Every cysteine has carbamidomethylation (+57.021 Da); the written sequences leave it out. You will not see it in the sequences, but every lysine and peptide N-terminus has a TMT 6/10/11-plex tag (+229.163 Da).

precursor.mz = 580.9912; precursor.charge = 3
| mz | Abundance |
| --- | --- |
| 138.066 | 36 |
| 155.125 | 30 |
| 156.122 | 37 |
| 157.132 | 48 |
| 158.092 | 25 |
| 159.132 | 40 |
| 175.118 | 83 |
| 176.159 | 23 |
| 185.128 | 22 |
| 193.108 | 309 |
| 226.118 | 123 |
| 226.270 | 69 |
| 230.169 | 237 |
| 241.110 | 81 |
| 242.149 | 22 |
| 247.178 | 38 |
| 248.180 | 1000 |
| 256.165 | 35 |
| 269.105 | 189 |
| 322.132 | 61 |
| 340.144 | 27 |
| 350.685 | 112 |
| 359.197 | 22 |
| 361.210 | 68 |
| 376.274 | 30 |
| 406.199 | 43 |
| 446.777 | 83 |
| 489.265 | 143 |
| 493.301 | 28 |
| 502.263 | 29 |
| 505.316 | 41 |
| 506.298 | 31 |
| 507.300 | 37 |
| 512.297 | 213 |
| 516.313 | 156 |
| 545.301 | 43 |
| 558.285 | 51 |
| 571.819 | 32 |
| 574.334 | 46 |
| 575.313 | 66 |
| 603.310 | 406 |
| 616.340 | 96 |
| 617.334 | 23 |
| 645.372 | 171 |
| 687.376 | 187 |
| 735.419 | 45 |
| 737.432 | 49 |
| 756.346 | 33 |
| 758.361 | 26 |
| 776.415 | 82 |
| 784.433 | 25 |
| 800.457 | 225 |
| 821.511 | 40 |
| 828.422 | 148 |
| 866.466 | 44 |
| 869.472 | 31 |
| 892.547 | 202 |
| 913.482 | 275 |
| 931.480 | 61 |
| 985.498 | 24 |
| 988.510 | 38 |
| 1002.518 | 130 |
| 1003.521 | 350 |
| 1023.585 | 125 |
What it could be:
* MQNPQILAALQER (confidence 99%)
Elemental formula: C72[13C]4H130N21[15N]O22S
Theoretical neutral mass: 1739.9555 Da
Error: -2.2 ppm
Bond coverage: 9 of 12
Taxon: Homo sapiens
Order not shown by the fragments: P4-Q5, L10-E12
Ion assignments: 158.092 -> y1-NH3, 175.118 -> y1, 230.169 -> tag ion, 256.165 -> LAA internal, 361.210 -> b1, 489.265 -> b2, 512.297 -> y9-H2O++, 545.301 -> y4, 575.313 -> precursor-NH3+++, 603.310 -> b3, 616.340 -> y5, 687.376 -> y6, 800.457 -> y7, 828.422 -> b5, 1023.585 -> y9-H2O

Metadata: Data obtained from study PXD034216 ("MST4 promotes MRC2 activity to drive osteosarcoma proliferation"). The analysed material came from Homo sapiens. Experimental condition: strain: SaOS-2; material: osteosarcoma cells; tmt mix: MST4 overexpression and empty vector control, three replicates each. Digest: trypsin. Acquisition details: instrument Orbitrap Fusion, fragmentation HCD.